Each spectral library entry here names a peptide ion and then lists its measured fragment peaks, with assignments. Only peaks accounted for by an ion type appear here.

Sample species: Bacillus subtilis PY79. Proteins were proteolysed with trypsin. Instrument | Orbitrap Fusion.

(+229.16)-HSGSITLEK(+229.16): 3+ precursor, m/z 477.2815
(110.071, 167) H immonium
(230.171, 1000) tag ion
(367.230, 79) b1
(376.277, 691) y1
(454.263, 66) b2
(487.310, 96) y2-H2O
(505.320, 400) y2
(511.284, 114) b3
(570.322, 110) a4
(580.306, 197) b4-H2O
(598.317, 347) b4
(601.381, 130) y3-NH3
(618.404, 124) y3
(683.406, 118) a5
(711.401, 47) b5
(719.452, 87) y4
(794.436, 117) b6-H2O
Confidence in the match: 90%

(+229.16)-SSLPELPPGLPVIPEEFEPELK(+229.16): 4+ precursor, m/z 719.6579
(102.055, 153) E immonium
(120.081, 254) F immonium
(230.171, 260) tag ion
(252.135, 130) internal PPG
(268.167, 64) internal PGL
(310.213, 58) internal LPV
(340.188, 403) internal LPE
(356.147, 197) internal PEE
(365.219, 199) internal LPPG
(376.277, 710) y1
(404.236, 130) b2
(453.272, 154) internal LPEL
(489.324, 83) a3
(489.362, 373) y2
(503.216, 60) internal PEEF
(517.320, 496) b3
(536.310, 44) internal PVIPE
(561.342, 107) internal PPGLPV
(600.392, 46) y3-H2O
(614.373, 70) b4
(618.404, 203) y3
(632.259, 61) internal PEEFE
(715.457, 1000) y4
(743.416, 921) b5
(826.488, 54) y5-H2O
(828.504, 185) a6
(844.501, 48) y5
(856.500, 734) b6
(953.551, 66) b7
(1220.710, 77) b10
(1346.708, 103) y9
Confidence in the match: 99%

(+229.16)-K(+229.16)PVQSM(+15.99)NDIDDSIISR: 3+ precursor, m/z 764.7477
(101.071, 35) Q immonium
(158.093, 59) y1-NH3
(175.119, 305) y1
(230.170, 650) tag ion
(245.125, 164) y2-NH3
(262.151, 121) y2
(318.093, 38) internal DDS
(325.188, 66) internal PVQ
(358.210, 82) y3-NH3
(375.235, 107) y3
(431.180, 48) internal IDDS
(488.321, 65) y4
(557.344, 39) y5-H2O
(559.435, 787) a1
(575.353, 943) y5
(587.430, 1000) b1
(684.482, 128) b2
(690.380, 605) y6
(755.557, 829) a3
(783.552, 482) b3
(805.408, 405) y7
(883.617, 486) a4
(911.613, 874) b4
(918.492, 617) y8
(970.647, 508) a5
(980.631, 53) b5-H2O
(998.648, 572) b5
(1033.518, 234) y9
(1081.679, 159) b6-CH4SO
(1130.539, 98) y10-NH3
(1145.677, 65) b6
(1147.562, 269) y10
(1195.725, 187) b7-CH4SO
(1230.599, 195) y11-CH4SO
(1317.630, 208) y12-CH4SO
(1374.748, 144) b8
(1423.835, 125) b9-CH4SO
(1538.863, 264) b10-CH4SO
(1641.811, 204) y15-CH4SO
(1653.888, 442) b11-CH4SO
(1717.892, 64) b11
(1740.922, 198) b12-CH4SO
Confidence in the match: 99%

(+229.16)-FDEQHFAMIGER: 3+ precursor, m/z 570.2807
(101.071, 57) Q immonium
(102.055, 67) E immonium
(110.072, 970) H immonium
(120.081, 185) F immonium
(175.120, 209) y1
(230.171, 553) tag ion
(344.158, 110) y3-NH3
(350.155, 45) internal FAM
(361.185, 74) y3
(377.240, 56) b1
(435.206, 38) b5-NH3^2
(457.243, 80) y4-NH3
(474.269, 108) y4
(492.268, 433) b2
(593.316, 152) a3
(605.311, 229) y5
(621.311, 503) b3
(676.348, 701) y6
(721.377, 341) a4
(732.349, 184) b4-NH3
(749.370, 1000) b4
(823.417, 711) y7
(858.433, 177) a5
(886.428, 334) b5
(960.476, 94) y8
(1005.503, 61) a6
(1033.498, 106) b6
(1104.536, 101) b7
Confidence in the match: 99%